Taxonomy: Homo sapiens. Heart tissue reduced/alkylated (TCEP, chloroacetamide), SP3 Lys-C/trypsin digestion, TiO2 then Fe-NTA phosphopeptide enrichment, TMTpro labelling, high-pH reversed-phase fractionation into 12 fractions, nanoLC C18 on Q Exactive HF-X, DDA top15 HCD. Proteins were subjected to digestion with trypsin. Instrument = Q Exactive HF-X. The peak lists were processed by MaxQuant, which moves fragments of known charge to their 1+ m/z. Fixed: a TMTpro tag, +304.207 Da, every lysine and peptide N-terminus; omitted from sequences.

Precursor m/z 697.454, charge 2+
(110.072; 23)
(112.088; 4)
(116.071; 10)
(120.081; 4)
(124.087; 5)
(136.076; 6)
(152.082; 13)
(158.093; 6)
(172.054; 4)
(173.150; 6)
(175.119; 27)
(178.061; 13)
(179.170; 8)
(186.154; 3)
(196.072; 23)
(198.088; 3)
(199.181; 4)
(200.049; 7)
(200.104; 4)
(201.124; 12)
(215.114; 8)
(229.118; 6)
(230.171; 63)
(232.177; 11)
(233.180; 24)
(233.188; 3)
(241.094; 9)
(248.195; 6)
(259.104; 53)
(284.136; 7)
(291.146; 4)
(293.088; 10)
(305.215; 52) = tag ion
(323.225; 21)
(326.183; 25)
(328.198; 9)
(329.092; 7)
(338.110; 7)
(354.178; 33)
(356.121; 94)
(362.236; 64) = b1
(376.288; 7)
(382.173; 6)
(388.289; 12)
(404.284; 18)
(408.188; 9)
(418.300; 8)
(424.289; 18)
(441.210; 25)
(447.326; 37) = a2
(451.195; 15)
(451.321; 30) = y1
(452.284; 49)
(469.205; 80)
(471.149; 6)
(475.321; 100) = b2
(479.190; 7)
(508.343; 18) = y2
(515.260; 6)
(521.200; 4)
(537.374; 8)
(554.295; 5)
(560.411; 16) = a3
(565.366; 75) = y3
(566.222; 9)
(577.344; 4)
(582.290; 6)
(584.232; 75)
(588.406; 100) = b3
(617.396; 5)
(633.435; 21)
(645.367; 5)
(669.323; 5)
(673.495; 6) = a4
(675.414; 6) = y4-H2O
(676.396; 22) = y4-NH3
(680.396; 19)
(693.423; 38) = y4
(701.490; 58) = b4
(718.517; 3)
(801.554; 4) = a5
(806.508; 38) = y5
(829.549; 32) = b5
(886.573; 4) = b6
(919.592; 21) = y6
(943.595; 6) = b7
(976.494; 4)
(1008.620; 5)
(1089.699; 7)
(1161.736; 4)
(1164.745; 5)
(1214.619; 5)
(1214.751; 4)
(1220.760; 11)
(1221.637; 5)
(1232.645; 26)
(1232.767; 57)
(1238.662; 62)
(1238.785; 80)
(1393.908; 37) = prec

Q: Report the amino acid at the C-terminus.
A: It is lysine (K).

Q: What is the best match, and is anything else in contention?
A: GIIIQGGK, confident, 99%

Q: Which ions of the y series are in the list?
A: y1, y2, y3, y4, y5 and y6.

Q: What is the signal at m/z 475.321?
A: You are looking at b2 at m/z 475.321, which corresponds to the first 2 residues (GI), charge 1+.